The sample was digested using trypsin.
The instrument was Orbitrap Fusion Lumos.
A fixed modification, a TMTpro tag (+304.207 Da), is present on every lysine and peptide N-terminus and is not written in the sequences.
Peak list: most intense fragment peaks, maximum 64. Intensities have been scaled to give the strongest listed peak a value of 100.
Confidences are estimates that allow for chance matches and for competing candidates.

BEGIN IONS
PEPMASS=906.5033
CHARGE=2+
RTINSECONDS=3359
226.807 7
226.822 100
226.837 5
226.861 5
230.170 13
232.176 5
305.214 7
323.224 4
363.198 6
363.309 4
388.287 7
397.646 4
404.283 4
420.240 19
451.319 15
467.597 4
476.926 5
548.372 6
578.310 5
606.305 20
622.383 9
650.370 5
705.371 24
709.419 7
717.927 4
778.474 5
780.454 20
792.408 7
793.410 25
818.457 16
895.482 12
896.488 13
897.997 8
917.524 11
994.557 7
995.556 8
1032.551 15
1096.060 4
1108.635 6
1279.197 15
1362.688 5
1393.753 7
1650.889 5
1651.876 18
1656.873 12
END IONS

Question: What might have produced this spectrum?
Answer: N[Deamidated]GEVLVDASGNK 99%

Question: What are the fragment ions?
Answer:
whole tag 305.214
b1 420.240
y1 451.319
a3 578.310
b3 606.305
y3 622.383
b4 705.371
y4 709.419
y5 780.454
b5 818.457
y6 895.482
y6 isotope 896.488
parent-NH3^2 897.997
b6 917.524
y7 994.557
y7 isotope 995.556
b7 1032.551

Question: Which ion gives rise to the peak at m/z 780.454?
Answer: That peak, m/z 780.454, is y5: the last 5 residues (ASGNK), charge 1+.